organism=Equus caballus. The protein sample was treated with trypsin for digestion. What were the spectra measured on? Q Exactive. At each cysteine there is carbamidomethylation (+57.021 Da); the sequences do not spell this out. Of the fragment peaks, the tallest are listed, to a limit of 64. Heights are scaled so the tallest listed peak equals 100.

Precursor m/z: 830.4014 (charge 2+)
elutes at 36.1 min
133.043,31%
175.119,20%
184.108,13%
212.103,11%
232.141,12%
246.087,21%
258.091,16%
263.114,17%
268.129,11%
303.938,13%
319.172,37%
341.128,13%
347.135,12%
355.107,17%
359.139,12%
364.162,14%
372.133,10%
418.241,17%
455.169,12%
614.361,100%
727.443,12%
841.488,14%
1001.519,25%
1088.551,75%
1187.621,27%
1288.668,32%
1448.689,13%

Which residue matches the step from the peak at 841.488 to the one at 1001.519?
A gap of 160.031 fits cysteine (C) with carbamidomethylation, residue mass 160.031.

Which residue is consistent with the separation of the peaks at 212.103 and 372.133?
A residue mass of 160.031, that of cysteine (C) with carbamidomethylation, matches the observed gap of 160.030.

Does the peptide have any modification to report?
Modifications to report: none.

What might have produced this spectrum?
NPCTVSCNIPVVSGR
Reliability: very high

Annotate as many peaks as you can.
133.043 is immonium C(cam), 175.119 is y1, 184.108 is a2, 212.103 is b2, 232.141 is y2, 258.091 is internal PC, 319.172 is y3, 341.128 is internal PCT-H2O, 355.107 is b3-NH3, 359.139 is internal PCT, 372.133 is b3, 418.241 is y4, 455.169 is b4-H2O, 614.361 is y6, 727.443 is y7, 841.488 is y8, 1001.519 is y9, 1088.551 is y10, 1187.621 is y11, 1288.668 is y12, 1448.689 is y13

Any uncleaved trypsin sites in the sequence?
Count: 0.

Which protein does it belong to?
Fibrinogen beta chain (FGB, F6PH38), residues 229 to 243.

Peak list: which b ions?
b2 and b3.